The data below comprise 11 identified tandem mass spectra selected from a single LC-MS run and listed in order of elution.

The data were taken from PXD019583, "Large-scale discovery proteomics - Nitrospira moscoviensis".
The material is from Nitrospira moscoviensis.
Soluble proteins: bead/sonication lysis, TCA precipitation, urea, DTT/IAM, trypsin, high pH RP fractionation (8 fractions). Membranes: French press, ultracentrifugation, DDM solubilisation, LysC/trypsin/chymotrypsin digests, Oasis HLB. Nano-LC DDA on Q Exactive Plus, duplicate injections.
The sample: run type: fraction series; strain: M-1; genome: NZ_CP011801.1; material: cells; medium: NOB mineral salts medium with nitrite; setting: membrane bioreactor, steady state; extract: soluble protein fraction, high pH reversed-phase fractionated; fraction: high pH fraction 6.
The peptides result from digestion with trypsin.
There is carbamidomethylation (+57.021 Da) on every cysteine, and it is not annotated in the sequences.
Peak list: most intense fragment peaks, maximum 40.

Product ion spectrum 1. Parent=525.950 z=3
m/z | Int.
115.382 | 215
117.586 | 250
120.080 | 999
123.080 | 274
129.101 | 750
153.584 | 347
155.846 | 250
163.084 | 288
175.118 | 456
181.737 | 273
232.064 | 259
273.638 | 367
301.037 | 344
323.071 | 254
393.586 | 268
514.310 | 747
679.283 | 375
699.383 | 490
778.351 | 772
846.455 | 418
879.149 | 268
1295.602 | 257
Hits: {"KAAQM[Oxidation]ALFGQPNKR": "90%"}
PTMs: oxidation on M5; Order taken from the database: K1-M5, A6-L7, G9-Q10, P11-K13
Interpreted peaks: 120.080: immonium F, 514.310: y(4), 699.383: y(6), 175.118: y(1), 846.455: y(7), 273.638: b(5)(2+)

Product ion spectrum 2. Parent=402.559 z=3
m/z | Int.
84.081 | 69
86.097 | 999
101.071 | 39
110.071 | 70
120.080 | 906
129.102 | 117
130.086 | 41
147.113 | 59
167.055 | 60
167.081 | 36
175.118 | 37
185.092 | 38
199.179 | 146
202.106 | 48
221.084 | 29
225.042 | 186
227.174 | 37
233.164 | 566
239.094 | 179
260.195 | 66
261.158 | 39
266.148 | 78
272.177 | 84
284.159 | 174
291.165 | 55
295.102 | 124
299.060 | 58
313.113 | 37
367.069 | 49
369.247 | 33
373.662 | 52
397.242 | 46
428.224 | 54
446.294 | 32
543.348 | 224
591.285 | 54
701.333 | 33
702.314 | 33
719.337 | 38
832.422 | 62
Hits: {"FIILQYHGSK": "99%"}
PTMs: none; Order taken from the database: F1-I2, G8-S9
Interpreted peaks: 86.097: immonium L/I, 120.080: immonium F, 233.164: a(2), 199.179: int. II-CO, 129.102: y(1)-H2O, 110.071: immonium H, 84.081: immonium K-NH3, 832.422: y(7), 147.113: y(1), 291.165: y(3), 591.285: y(5), 428.224: y(4), 130.086: y(1)-NH3, 261.158: b(2), 101.071: immonium Q, 719.337: y(6), 227.174: int. II, 701.333: y(6)-H2O, 702.314: y(6)-NH3

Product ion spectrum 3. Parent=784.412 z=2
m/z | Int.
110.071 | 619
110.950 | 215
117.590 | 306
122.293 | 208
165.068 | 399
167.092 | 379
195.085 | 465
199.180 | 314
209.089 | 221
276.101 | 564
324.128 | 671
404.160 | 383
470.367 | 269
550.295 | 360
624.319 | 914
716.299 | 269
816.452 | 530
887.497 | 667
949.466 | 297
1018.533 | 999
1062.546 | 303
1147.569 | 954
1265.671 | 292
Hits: {"IIGHEMAGTVVEVGR": "90%"}
PTMs: none; Order taken from the database: I1-H4, G8-R15
Interpreted peaks: 1018.533: y(10), 1147.569: y(11), 324.128: int. GHE, 887.497: y(9), 110.071: immonium H, 816.452: y(8), 195.085: int. GH, 167.092: int. GH-CO, 550.295: b(5), 199.180: a(2)

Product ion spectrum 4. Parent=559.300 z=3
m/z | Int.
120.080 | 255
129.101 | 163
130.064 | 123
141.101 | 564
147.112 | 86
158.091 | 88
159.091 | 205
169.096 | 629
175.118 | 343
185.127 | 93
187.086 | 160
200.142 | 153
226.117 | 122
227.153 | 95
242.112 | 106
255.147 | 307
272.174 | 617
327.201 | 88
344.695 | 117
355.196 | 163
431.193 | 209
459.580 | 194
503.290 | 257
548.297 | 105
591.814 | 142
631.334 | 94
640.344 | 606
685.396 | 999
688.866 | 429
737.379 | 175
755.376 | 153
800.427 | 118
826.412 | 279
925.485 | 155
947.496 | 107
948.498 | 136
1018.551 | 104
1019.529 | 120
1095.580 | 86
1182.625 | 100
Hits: {"WIPPSGLVADHGTAVR": "99%"}
PTMs: none; Order taken from the database: W1-I2, G6-L7, G12-V15
Interpreted peaks: 272.174: a(2), 640.344: y(6), 688.866: y(14)(2+), 175.118: y(1), 826.412: y(8), 503.290: y(5), 159.091: immonium W, 459.580: y(14)(3+), 737.379: y(7)-H2O, 355.196: int. PSGL, 925.485: y(9), 755.376: y(7), 591.814: y(12)(2+), 242.112: int. PSG, 548.297: y(11)(2+), 1182.625: y(12), 631.334: y(13)-H2O(2+), 158.091: y(1)-NH3, 1095.580: y(11)

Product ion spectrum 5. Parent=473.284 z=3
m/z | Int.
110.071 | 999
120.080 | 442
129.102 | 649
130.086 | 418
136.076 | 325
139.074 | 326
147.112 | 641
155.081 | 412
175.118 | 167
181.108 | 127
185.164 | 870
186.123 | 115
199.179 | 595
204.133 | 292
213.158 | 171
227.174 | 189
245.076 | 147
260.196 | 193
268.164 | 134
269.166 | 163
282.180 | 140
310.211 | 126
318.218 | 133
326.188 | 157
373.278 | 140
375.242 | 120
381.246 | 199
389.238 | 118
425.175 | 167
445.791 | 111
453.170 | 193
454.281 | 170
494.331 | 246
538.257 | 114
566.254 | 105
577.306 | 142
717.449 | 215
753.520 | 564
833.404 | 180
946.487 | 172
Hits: {"VLDEAHPALVLLK": "99%"}
PTMs: none; Order taken from the database: V1-L2, D3-A5, P7-A8
Interpreted peaks: 110.071: immonium H, 185.164: a(2), 129.102: y(1)-H2O, 147.112: y(1), 199.179: int. LL-CO, 753.520: y(7), 130.086: y(1)-NH3, 494.331: int. PALVL, 381.246: int. PALV, 453.170: int. DEAH, 260.196: y(2), 227.174: int. LL, 833.404: b(8), 946.487: b(9), 213.158: b(2), 245.076: int. DE, 373.278: y(3), 282.180: int. PAL, 445.791: y(8)(2+)

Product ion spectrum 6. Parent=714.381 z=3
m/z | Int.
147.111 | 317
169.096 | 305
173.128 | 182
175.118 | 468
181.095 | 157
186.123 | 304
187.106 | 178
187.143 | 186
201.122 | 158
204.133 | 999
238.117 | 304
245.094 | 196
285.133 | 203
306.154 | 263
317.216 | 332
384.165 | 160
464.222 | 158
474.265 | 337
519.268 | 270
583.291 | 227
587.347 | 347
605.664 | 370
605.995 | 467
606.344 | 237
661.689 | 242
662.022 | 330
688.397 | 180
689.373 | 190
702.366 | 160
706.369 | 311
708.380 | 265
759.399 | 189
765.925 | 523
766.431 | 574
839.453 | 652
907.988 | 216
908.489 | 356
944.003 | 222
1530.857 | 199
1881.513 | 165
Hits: {"GTPAHFGVADRVDIVTSTLGK": "90%"}
PTMs: none; Order taken from the database: G1-T2, P3-A4, G7-V15, T16-T18
Interpreted peaks: 204.133: y(2), 839.453: y(16)(2+), 766.431: y(15)(2+) 13C, 765.925: y(15)(2+), 908.489: y(17)(2+) 13C, 317.216: y(3), 662.022: y(19)(3+) 13C, 147.111: y(1), 169.096: int. PA, 186.123: y(2)-H2O, 238.117: b(3)-H2O, 708.380: precursor-H2O(3+), 306.154: b(6)(2+), 661.689: y(19)(3+), 606.344: y(6), 907.988: y(17)(2+), 285.133: int. HF, 1530.857: y(15), 759.399: b(15)-H2O(2+), 688.397: y(7)-NH3, 187.106: y(2)-NH3, 464.222: b(5), 201.122: y(4)-NH3(2+)

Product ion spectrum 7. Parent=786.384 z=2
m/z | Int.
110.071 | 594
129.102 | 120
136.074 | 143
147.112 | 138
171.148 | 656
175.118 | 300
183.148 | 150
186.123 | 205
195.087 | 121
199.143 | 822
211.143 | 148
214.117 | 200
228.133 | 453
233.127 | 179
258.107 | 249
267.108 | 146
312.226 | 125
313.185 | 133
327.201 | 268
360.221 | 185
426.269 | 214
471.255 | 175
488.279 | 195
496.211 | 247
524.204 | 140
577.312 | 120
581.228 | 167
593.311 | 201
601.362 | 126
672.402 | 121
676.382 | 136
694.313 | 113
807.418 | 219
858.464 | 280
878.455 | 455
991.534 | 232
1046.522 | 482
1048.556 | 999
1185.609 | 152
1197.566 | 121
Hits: {"AADEHGLAMVLTGMR": "99%"}
PTMs: none; Order taken from the database: A1-D3, L11-M14
Interpreted peaks: 1048.556: y(10), 110.071: immonium H, 878.455: y(8), 175.118: y(1), 258.107: b(3), 496.211: a(5), 991.534: y(9), 807.418: y(7), 593.311: y(11)(2+), 581.228: b(6), 1185.609: y(11), 524.204: b(5), 676.382: y(6), 577.312: y(5), 694.313: b(7)
Another precursor seems to contribute: VVLNVGMGEAIQNVK (2+), giving 147.112: y(1), 199.143: b(2), 312.226: b(3), 360.221: y(3), 426.269: b(4), 488.279: y(4), 601.362: y(5), 672.402: y(6), 858.464: y(8), 1046.522: y(10)

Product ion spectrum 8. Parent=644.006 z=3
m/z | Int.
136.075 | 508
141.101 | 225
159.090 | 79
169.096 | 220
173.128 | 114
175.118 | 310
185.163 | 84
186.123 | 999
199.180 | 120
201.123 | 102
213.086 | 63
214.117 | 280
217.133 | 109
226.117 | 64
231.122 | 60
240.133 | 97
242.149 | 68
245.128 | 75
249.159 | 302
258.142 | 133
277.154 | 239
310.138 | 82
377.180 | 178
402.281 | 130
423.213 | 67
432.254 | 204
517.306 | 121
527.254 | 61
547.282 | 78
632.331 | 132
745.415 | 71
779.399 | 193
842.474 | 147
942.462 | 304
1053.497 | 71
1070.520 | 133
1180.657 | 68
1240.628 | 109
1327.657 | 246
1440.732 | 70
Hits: {"NVYLISGLQYFDDVKR": "99%"}
PTMs: none; Order taken from the database: N1-V2, G7-L8, V14-K15
Interpreted peaks: 186.123: a(2), 136.075: immonium Y, 175.118: y(1), 942.462: y(7), 249.159: int. YL-CO, 214.117: b(2), 1327.657: y(11), 277.154: int. YL, 779.399: y(6), 377.180: b(3), 842.474: b(8)-H2O, 258.142: int. ISG, 1070.520: y(8), 632.331: y(5), 402.281: y(3), 517.306: y(4), 173.128: int. IS-CO, 1240.628: y(10), 201.123: int. IS, 240.133: int. ISG-H2O, 1053.497: y(8)-NH3, 1440.732: y(12), 242.149: int. LQ, 527.254: y(8)-NH3(2+)

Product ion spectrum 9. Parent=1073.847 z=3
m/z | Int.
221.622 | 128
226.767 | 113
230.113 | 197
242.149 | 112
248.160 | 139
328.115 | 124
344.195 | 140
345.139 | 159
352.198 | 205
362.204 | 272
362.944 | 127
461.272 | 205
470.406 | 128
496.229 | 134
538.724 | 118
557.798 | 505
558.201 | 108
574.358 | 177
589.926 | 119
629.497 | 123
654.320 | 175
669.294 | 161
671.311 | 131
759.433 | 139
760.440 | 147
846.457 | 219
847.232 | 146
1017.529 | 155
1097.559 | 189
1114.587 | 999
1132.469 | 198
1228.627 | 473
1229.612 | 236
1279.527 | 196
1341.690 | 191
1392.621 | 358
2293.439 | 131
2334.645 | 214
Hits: {"GHMGITQYEDFIQTDAAINPGNSGGALVNTK": "90%"}
PTMs: none; Order taken from the database: G1-I5, T6-D10, Q13-A17, G21-N22, G24-A26, T30-K31
Interpreted peaks: 1114.587: y(12), 557.798: y(12)(2+), 1228.627: y(13), 1392.621: b(12), 362.204: y(3), 846.457: y(9), 461.272: y(4), 1132.469: b(10), 230.113: int. TQ, 1279.527: b(11), 1341.690: y(14), 1097.559: y(12)-NH3, 574.358: y(5), 345.139: int. QTD, 1017.529: y(11), 344.195: y(3)-H2O, 248.160: y(2), 759.433: y(8), 496.229: b(5), 242.149: int. IQ

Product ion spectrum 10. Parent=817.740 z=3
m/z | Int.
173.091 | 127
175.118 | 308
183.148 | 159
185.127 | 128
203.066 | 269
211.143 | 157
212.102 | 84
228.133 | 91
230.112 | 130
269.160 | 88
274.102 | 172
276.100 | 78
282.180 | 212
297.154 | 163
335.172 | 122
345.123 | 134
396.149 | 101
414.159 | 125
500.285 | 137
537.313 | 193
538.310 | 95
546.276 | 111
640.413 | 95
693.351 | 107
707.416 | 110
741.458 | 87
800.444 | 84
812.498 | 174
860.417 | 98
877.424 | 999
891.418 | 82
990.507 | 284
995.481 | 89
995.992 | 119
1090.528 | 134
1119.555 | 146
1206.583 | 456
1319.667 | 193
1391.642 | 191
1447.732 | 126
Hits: {"SDATGVALSTTQLSELPSFSFHR": "99%"}
PTMs: none; Order taken from the database: S1-D2, T4-T11, P17-F19, S20-H22
Interpreted peaks: 877.424: y(7), 1206.583: y(10), 175.118: y(1), 990.507: y(8), 203.066: b(2), 1319.667: y(11), 274.102: b(3), 183.148: int. LP-CO, 211.143: int. LP, 1119.555: y(9), 230.112: int. TQ, 185.127: int. AL, 173.091: int. AT, 1447.732: y(12), 414.159: b(5)-H2O, 546.276: y(4), 228.133: int. GVA, 212.102: int. TQ-H2O

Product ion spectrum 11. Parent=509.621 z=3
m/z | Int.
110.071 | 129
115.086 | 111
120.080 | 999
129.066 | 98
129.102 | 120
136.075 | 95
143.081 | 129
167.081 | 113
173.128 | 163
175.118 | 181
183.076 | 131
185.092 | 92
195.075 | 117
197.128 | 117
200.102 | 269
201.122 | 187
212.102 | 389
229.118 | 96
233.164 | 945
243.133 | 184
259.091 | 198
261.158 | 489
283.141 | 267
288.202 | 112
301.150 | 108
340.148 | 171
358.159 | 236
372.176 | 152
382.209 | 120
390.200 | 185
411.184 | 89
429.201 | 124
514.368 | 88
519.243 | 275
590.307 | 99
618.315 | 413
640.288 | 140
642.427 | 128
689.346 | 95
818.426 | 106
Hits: {"AAADLQSLDQLILR": "90%"}
PTMs: none; Order taken from the database: A3-D9
Interpreted peaks: 175.118: y(1), 640.288: b(7)-NH3, 143.081: b(2), 642.427: y(5), 288.202: y(2), 115.086: a(2), 514.368: y(4)